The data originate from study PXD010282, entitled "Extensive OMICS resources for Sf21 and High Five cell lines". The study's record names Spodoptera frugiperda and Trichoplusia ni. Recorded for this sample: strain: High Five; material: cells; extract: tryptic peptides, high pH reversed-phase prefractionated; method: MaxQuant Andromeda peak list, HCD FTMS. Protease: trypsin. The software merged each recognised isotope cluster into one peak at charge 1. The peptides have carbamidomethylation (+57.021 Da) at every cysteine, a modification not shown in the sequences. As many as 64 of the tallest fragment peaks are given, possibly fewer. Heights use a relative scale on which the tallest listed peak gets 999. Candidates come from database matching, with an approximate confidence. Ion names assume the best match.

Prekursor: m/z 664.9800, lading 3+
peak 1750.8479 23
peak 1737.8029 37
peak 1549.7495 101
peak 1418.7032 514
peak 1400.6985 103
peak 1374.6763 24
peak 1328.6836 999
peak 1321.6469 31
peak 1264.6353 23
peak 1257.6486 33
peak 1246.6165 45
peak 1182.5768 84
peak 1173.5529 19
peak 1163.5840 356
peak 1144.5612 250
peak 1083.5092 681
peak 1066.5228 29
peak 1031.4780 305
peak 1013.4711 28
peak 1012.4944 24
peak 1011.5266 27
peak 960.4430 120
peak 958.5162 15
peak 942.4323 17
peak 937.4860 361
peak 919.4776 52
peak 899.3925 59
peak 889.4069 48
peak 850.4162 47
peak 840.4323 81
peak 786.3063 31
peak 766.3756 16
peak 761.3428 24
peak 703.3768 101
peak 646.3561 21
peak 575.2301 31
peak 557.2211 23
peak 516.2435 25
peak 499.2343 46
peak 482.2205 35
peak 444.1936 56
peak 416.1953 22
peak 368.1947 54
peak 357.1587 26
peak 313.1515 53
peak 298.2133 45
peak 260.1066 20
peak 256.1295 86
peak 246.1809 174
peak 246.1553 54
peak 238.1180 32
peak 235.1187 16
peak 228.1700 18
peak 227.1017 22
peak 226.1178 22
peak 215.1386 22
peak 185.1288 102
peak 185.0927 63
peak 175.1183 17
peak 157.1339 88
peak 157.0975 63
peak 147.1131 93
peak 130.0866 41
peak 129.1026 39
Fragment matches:
m/z 1418.7032: y14
m/z 937.4860: y9
m/z 1163.5840: y11
m/z 1400.6985: y14-H2O
m/z 1549.7495: y15
m/z 703.3768: y7
m/z 256.1295: b3
m/z 840.4323: y8
m/z 157.0975: a2
m/z 185.0927: b2
m/z 444.1936: b5
m/z 246.1553: y2
m/z 313.1515: b4
m/z 919.4776: y9-H2O
m/z 1246.6165: y12-H2O
m/z 1737.8029: y17
m/z 238.1180: b3-H2O
m/z 1321.6469: y13
m/z 575.2301: b6
m/z 1066.5228: y10
m/z 357.1587: int PAGM
m/z 1264.6353: y12
m/z 557.2211: b6-H2O
m/z 416.1953: a5
m/z 226.1178: int PAG
m/z 646.3561: y6
m/z 260.1066: int AGM
m/z 175.1183: y1
m/z 766.3756: y15-H2O^2+
Top candidate: SPAGMMPGTPEPHGSLAEAR, 0.99
Modifications: none | Precursor error: -0.6 ppm | Intensity explained: 40% | Bonds covered: 15 of 19 | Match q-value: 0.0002 | Protein match: Collagen alpha-1(I) chain-like isoform X1 (LOC113498103, A0A7E5VZS5) | Species: Trichoplusia ni | Neutral mass: 1991.918 Da